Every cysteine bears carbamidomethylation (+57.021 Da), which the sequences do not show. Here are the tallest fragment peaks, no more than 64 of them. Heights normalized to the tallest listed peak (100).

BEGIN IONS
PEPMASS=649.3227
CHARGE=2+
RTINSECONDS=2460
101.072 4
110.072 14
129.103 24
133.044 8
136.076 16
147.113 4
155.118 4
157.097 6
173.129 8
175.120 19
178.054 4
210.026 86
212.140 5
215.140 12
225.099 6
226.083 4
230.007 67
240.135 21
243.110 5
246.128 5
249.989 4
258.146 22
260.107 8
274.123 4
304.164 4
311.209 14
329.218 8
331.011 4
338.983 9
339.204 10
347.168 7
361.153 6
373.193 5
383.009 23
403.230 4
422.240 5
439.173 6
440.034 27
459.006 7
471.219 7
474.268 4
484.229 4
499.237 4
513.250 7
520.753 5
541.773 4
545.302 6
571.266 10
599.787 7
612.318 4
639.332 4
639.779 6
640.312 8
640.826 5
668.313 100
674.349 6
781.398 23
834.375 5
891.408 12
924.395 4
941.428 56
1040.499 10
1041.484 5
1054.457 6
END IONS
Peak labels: 175.12 is y1+, 347.17 is y3+, 484.23 is y4+, 571.27 is y5+, 668.31 is y6+, 781.40 is y7+, 941.43 is y8+, 471.22 is y8++, 1040.50 is y9+, 520.75 is y9++, 599.79 is y11++, 157.10 is b2+, 258.15 is b3+, 924.40 is y8-NH3+, 240.14 is b3-H2O+, 339.20 is b4-H2O+, 499.24 is b5-H2O+, 612.32 is b6-H2O+, 129.10 is a2+, 640.31 is p-H2O++, 225.10 is int(SH), 246.13 is int(CL-CO), 260.11 is int(VC), 274.12 is int(CL), 361.15 is int(TVC), 373.19 is int(VCL), 110.07 is imm(H), 133.04 is imm(C(cam))
Suggested sequence: VGTVCLPSHGDR (99%)
Modified residues: only the fixed ones
Intensity explained: 50%
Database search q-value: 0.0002
Source protein: Peptidase S1 domain-containing protein (NEMVEDRAFT_v1g83864, A7RJF4)
Measured neutral mass: 1296.631 Da
Stretches of unproven order: G10-D11

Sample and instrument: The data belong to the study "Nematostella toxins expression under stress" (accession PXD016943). Species sampled: Nematostella vectensis. Recorded for this sample: material: whole polyps (3 females pooled); strain: North Carolina population; treatment: control (20 °C, normal conditions). The peptides result from digestion with trypsin. Instrument and fragmentation method: Q Exactive, HCD.